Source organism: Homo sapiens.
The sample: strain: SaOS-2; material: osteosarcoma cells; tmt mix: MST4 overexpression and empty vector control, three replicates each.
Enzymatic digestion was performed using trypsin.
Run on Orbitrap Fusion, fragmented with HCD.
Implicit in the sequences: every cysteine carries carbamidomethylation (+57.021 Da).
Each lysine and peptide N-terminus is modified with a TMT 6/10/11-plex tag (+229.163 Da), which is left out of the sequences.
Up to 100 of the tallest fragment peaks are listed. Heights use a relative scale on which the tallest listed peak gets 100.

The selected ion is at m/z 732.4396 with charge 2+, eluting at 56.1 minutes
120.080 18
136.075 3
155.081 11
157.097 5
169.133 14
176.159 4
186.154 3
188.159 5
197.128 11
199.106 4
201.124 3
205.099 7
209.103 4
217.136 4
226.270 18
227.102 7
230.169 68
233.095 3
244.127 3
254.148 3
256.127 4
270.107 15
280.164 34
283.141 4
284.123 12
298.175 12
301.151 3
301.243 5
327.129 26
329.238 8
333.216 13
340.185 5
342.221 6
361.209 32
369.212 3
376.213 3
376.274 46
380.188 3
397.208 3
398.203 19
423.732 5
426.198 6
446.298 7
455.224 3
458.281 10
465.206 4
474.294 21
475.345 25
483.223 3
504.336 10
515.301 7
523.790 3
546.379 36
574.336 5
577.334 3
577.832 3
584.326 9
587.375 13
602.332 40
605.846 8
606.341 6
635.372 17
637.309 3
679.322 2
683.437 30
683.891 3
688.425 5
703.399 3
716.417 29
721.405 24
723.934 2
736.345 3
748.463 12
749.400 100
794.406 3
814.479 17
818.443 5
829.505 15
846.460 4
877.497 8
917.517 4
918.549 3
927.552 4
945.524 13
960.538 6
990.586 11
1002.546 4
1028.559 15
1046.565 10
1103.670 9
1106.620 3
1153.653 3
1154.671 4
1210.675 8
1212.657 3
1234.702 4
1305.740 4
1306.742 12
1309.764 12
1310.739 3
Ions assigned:
intact tag: 230.169
a1: 333.216
b1: 361.209
y1: 376.274
a2: 446.298
b2: 474.294
y2: 504.336
b3: 587.375
y3: 635.372
a4: 688.425
b4: 716.417
precursor-17^2: 723.934
y4: 748.463
b5: 829.505
y5: 877.497
b6: 960.538
y6: 990.586
y7: 1103.670
Putative peptide: MILEIMQK
Probability correct: 99%
Backbone bonds with an ion: 7 of 7 | Source protein: Insulin-like growth factor 2 mRNA-binding protein 2 (IGF2BP2, Q9Y6M1) | Location: 257-264 | Organism: Homo sapiens | Neutral mass: 1462.865 Da